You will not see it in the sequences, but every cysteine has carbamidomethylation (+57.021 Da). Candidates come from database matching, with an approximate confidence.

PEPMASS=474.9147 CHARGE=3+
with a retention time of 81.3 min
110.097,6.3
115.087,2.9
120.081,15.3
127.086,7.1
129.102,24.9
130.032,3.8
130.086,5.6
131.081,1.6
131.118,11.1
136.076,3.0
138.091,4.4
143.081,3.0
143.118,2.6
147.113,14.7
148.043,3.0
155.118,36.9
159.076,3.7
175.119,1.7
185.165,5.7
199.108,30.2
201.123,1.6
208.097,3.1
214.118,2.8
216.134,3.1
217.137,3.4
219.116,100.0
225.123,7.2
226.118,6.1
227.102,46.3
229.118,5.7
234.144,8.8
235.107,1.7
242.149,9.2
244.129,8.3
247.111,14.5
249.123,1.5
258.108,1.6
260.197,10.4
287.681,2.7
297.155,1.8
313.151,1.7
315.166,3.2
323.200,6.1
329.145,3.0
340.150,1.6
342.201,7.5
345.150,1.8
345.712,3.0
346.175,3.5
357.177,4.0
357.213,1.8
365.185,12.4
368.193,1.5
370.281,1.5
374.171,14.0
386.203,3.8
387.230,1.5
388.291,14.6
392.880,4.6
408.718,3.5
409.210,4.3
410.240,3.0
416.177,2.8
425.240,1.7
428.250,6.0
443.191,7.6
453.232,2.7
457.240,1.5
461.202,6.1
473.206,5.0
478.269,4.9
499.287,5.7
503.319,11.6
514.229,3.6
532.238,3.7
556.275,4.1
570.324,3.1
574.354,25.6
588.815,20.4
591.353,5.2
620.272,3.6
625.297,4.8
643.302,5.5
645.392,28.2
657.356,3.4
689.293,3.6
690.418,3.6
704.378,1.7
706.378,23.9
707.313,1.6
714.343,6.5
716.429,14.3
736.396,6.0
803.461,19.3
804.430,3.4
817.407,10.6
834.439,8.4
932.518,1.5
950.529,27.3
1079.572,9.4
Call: M[Oxidation]VPEFSAAADKLK, probability 0.99
Mods: oxidation on M1; Formula: C63H103N15O20S; Mass error: -0.1 ppm; Matched intensity: 65%; Order not fixed by the main ion series: M1-V2
Fragment matches:
115.087,internal AA-CO
120.081,immonium F
129.102,y1-H2O
130.086,y1-NH3
131.081,internal SA-CO
143.081,internal AA
147.113,y1
159.076,internal SA
199.108,internal PE-CO
214.118,internal AAA
216.134,internal DK-CO
219.116,a2
227.102,internal PE
235.107,internal FS
244.129,internal DK
247.111,b2
258.108,internal AAD
260.197,y2
287.681,y5^2
315.166,internal ADK
323.200,y6^2
329.145,internal AAAD
357.213,internal DKL
370.281,y3-H2O
374.171,internal PEF
386.203,internal AADK
388.291,y3
392.880,y11^3
409.210,b4-CH4SO
428.250,internal ADKL
461.202,internal PEFS
473.206,b4
503.319,y4
532.238,internal PEFSA
556.275,b5-CH4SO
574.354,y5
588.815,y11^2
620.272,b5
645.392,y6
689.293,b6-H2O
714.343,b7-CH4SO
716.429,y7
803.461,y8
932.518,y9-H2O
950.529,y9
1079.572,y10

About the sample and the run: The sample: organism: microbial mat metagenome (Epsilon- and Gammaproteobacteria); material: filamentous microbial biofilm; setting: shallow-water marine gas vent, about 3 m depth; extract: total protein, Laemmli buffer and urea, in-gel trypsin digest; method: label-free nanoLC-MS/MS, C18, Q Exactive HF, data-dependent acquisition. Digestion was done with trypsin.